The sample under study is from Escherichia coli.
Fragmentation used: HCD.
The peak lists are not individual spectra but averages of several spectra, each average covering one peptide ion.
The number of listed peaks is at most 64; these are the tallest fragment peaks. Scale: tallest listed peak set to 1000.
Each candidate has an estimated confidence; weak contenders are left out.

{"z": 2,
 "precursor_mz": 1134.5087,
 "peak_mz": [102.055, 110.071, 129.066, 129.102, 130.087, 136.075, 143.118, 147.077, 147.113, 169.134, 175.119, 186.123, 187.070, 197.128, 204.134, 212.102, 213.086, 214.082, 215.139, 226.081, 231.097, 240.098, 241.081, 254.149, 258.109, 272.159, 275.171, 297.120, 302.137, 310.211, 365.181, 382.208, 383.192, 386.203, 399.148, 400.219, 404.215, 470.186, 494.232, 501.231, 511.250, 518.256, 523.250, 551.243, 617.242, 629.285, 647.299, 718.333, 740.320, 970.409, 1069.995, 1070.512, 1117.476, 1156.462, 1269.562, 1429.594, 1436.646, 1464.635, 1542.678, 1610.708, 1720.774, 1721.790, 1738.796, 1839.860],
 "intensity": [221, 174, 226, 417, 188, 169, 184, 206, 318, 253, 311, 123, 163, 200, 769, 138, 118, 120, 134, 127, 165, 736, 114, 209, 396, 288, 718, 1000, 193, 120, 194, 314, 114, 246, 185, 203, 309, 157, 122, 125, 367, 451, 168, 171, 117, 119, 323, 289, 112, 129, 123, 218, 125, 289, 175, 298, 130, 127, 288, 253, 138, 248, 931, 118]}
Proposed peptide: EQGLTPVLCIGE(ph)TEAENEAGK (0.90)
PTMs: phosphorylation on E12
Molecular formula: C91H151N24O39PS
Calculated monoisotopic mass: 2267.0029 Da
Explained intensity: 60%
Residues the ladder does not order: G3-E14
Explained peaks:
- a1+, 102.055
- internal AG, 129.066
- y1-H2O+, 129.102
- y1-NH3+, 130.087
- y1+, 147.113
- internal PV-CO, 169.134
- y2-H2O+, 186.123
- internal PV, 197.128
- y2+, 204.134
- internal TE-H2O, 213.086
- internal LT, 215.139
- internal TE, 231.097
- b2-H2O+, 240.098
- b2-NH3+, 241.081
- internal GLT-H2O, 254.149
- b2+, 258.109
- internal GLT, 272.159
- y3+, 275.171
- b3-H2O+, 297.120
- internal TEA, 302.137
- internal PVL, 310.211
- y4-H2O+, 386.203
- internal QGLT, 400.219
- y4+, 404.215
- y5-NH3+, 501.231
- b5-H2O+, 511.250
- y5+, 518.256
- y6-H2O+, 629.285
- y6+, 647.299
- y7+, 718.333
- y20++, 1069.995
- y20++ 13C, 1070.512